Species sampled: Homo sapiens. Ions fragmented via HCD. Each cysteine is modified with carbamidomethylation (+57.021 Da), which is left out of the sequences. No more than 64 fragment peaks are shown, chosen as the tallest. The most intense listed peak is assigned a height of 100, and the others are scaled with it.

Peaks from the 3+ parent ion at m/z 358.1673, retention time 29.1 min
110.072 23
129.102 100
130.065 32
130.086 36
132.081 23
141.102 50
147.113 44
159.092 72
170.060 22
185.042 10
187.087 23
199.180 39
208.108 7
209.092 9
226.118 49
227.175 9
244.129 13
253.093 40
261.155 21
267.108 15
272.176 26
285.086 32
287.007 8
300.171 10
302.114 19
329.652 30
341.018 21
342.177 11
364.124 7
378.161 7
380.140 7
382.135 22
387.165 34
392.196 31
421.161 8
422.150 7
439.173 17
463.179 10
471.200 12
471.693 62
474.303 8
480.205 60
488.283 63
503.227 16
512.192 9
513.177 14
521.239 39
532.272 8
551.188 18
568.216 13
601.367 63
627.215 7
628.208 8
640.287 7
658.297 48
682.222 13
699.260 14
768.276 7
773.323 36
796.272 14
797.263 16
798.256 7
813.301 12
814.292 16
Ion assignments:
y1	147.113
y2	261.155
y3	392.196
y4	521.239
y5	658.297
y5++	329.652
y6	773.323
y6++	387.165
y7++	480.205
b2	300.171
y1-H2O	129.102
y1-NH3	130.086
y2-NH3	244.129
y4-H2O	503.227
y5-H2O	640.287
y6-H2O++	378.161
y7-H2O++	471.200
y7-NH3++	471.693
a2	272.176
int. DH	253.093
int. HE	267.108
int. WD	302.114
int. DHE-H2O	364.124
int. DHE	382.135
int. WDH	439.173
int. HEMN	512.192
int. DHEM	513.177
int. WDHE	568.216
imm. H	110.072
imm. W	159.092
Call: LWDHEMNK, probability 99%
Mods: none | Calculated mass: 1071.4808 Da | Share of listed intensity explained: 57% | From protein: Exostosin-2 (EXT2, Q93063) | Position in protein: 572-579 | Species: Homo sapiens | Precursor neutral mass: 1071.480 Da